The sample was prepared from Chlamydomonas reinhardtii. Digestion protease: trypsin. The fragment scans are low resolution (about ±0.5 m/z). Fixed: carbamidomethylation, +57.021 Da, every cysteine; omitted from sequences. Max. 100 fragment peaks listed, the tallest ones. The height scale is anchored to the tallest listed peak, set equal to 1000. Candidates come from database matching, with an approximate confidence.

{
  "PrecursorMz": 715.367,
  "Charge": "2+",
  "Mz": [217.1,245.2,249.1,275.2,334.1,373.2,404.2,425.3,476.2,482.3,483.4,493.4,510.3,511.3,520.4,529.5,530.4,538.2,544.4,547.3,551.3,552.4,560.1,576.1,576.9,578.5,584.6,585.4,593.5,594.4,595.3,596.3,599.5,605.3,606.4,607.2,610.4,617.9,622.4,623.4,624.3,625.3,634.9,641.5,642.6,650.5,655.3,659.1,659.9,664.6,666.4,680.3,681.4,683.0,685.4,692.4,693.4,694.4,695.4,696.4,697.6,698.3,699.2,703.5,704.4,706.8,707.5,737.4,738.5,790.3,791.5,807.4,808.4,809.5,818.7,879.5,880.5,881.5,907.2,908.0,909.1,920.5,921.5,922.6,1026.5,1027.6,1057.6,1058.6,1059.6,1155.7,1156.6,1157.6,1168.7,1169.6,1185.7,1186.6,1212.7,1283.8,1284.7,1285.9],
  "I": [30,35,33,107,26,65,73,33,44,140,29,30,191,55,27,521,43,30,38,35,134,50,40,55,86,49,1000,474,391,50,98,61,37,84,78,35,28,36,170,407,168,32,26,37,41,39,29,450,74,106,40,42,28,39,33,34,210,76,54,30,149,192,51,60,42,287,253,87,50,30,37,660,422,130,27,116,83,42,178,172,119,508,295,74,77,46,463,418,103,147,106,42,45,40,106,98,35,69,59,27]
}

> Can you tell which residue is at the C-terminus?
Lysine, i.e. K.

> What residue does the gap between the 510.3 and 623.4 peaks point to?
The residue matching the gap of 113.1 is leucine or isoleucine (L/I), residue mass 113.1.

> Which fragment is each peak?
y3 +GAK: 275.2
y4 +E: 404.2
y5 +F: 551.3
y6 +A: 622.4
y7 +A: 693.4
y8 +N: 807.4
y9 +L: 920.5
y10 +H: 1057.6
y10(2+): 529.5
y11 +Q: 1185.7
y11(2+): 593.5
y12(2+) +M: 659.1
b2 +IM: 245.2
b3 +Q: 373.2
b4 +H: 510.3
b5 +L: 623.4
b6 +N: 737.4
b8 +AA: 879.5
b9 +F: 1026.5
b10 +E: 1155.7
b11 +G: 1212.7
b12 +A: 1283.8
y11-NH3: 1168.7
y11-H2O(2+): 584.6
b4-NH3: 493.4
b7-NH3: 791.5
a2: 217.1
a4: 482.3
a5: 595.3
b5-H2O or y6-NH3: 605.3
b4 iso1: 511.3
y5 iso1: 552.4
b5 iso1: 624.3
y7 iso1: 694.4
b6 iso1: 738.5
b8 iso1: 880.5
y9 iso1: 921.5
b9 iso1: 1027.6
b10 iso1: 1156.6
y11-NH3 iso1: 1169.6
y11 iso1: 1186.6
b12 iso1: 1284.7

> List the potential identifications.
IMQHLNAAFEGAK, 99%

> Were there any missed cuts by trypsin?
None.